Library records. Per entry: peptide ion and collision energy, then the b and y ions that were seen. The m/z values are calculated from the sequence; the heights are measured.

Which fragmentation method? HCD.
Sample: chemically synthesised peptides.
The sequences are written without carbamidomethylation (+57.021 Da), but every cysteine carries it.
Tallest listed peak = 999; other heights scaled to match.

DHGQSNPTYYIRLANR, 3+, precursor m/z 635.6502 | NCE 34
253.093:999 [b2]
826.929:819 [y14²⁺]
734.389:250 [y12²⁺]
633.851:230 [y10²⁺]
175.119:170 [y1]
310.115:170 [b3]
798.418:140 [y13²⁺]
690.873:90 [y11²⁺]
438.173:60 [b4]
473.283:40 [y4]
360.199:30 [y3]
639.248:30 [b6]
453.269:20 [y7²⁺]
525.205:20 [b5]
534.801:20 [y8²⁺]
585.325:20 [y9²⁺]
289.162:10 [y2]

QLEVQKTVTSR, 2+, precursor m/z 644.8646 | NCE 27
819.468:999 [y7]
1047.579:849 [y9]
691.410:739 [y6]
563.315:719 [y5]
918.537:709 [y8]
524.293:619 [y9²⁺]
242.150:509 [b2]
371.193:500 [b3]
580.835:420 [y10²⁺]
175.119:250 [y1]
363.199:250 [y3]
462.267:250 [y4]
459.772:210 [y8²⁺]
470.261:210 [b4]
262.151:140 [y2]
598.320:120 [b5]
410.238:100 [y7²⁺]

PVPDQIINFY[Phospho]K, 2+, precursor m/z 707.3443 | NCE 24
609.284:999 [y9²⁺]
1217.560:460 [y9]
197.128:190 [b2]
651.254:40 [y4]
658.818:40 [y10²⁺]
764.338:40 [y5]
650.351:20 [b6]
877.422:20 [y6]
1005.481:20 [y7]
1120.507:20 [y8]
390.142:10 [y2]
763.435:10 [b7]

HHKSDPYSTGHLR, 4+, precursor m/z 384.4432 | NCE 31
670.363:999 [y6]
303.143:759 [b5²⁺]
833.426:589 [y7]
275.125:509 [b2]
482.283:430 [y4]
583.331:360 [y5]
288.203:340 [y2]
310.831:270 [y8³⁺]
175.119:230 [y1]
465.743:220 [y8²⁺]
213.135:210 [y3²⁺]
202.114:190 [b3²⁺]
245.630:150 [b4²⁺]
335.685:150 [y6²⁺]
425.262:150 [y3]
417.217:140 [y7²⁺]
292.169:110 [y5²⁺]
605.279:90 [b5]
241.645:80 [y4²⁺]
351.670:70 [b6²⁺]
433.201:60 [b7²⁺]
403.220:50 [b3]
490.252:50 [b4]
138.066:40 [b2²⁺]
224.126:20 [y6³⁺]
930.479:20 [y8]
476.717:10 [b8²⁺]

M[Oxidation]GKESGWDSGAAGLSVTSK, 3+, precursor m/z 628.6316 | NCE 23
691.398:999 [y7]
762.436:689 [y8]
561.730:639 [b11²⁺]
597.248:430 [b12²⁺]
526.211:320 [b10²⁺]
454.184:270 [b8²⁺]
521.293:230 [y5]
497.700:220 [b9²⁺]
890.494:220 [y10]
625.759:170 [b13²⁺]
833.473:170 [y9]
634.377:140 [y6]
907.361:140 [b8]
977.526:110 [y11]
792.334:100 [b7]
682.301:90 [b14²⁺]
335.193:80 [y3]
489.267:80 [y11²⁺]
381.721:70 [y8²⁺]
434.261:60 [y4]
396.671:50 [b7²⁺]
417.240:50 [y9²⁺]
1051.415:50 [b10]
234.145:40 [y2]
994.393:40 [b9]
1092.553:40 [y12]
1122.452:40 [b11]
445.751:30 [y10²⁺]
606.255:30 [b6]
725.817:30 [b15²⁺]
147.113:20 [y1]
546.780:20 [y12²⁺]
549.234:20 [b5]
825.875:20 [b17²⁺]
868.926:20 [y18²⁺]
333.159:10 [b3]
462.202:10 [b4]
639.820:10 [y13²⁺]
775.351:10 [b16²⁺]